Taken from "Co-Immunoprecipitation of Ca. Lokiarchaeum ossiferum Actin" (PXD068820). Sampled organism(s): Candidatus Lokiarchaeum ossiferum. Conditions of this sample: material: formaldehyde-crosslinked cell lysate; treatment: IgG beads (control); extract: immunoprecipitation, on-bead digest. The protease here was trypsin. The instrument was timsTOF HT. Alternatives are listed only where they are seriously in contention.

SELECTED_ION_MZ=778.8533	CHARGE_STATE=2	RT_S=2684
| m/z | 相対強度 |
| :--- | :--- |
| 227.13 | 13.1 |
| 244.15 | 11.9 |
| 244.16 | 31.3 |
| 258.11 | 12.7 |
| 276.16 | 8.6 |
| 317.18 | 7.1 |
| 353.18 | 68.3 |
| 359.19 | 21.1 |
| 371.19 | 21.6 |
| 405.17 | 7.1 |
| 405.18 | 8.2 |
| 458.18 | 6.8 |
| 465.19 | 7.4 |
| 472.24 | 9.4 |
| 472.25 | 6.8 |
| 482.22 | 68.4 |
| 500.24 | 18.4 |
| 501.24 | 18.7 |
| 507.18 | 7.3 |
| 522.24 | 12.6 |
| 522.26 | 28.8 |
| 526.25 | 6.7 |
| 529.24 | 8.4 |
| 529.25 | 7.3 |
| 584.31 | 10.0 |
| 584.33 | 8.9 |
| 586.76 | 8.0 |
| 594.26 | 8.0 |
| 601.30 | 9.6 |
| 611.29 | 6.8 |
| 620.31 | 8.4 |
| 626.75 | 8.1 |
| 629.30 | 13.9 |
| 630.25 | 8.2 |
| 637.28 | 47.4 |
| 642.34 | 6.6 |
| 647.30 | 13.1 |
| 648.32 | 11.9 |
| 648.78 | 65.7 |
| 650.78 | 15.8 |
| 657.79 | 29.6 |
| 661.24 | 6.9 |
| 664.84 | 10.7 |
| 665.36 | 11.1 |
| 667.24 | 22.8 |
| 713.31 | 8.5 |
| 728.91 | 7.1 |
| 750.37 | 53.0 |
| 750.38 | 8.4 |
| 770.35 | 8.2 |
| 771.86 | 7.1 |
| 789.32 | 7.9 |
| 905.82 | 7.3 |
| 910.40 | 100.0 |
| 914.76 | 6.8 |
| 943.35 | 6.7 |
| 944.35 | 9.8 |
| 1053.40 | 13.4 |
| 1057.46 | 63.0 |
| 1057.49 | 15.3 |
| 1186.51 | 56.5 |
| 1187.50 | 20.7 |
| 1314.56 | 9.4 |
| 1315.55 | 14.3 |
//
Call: ELQEFC(+57.02)IDYDPK
Assignment confidence: almost certain
Molecular formula: C69H101N15O24S | Calculated monoisotopic mass: 1555.6865 Da | Error: +3.6 ppm | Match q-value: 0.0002 | Protein match: Crotonobetainyl-CoA reductase (NEF87_000713, A0ABY6HLN8) | Protein's organism: Candidatus Lokiarchaeum | Precursor neutral mass: 1555.692 Da | Order taken from the database: E1-L2, P11-K12
Peak identities:
y2 244.16
internal-QE 258.11
b3-H2O 353.18
y3 359.19
b3 371.19
a4 472.24
b4-H2O 482.22
b4 500.24
y4 522.26
y8++ 529.24
b5-H2O 629.30
y5 637.28
b5 647.30
y10-H2O++ 648.78
y10++ 657.79
y6 750.37
prec-NH3++ 770.35
b6-H2O 789.32
y7 910.40
y8 1057.46
y9 1186.51
y10 1314.56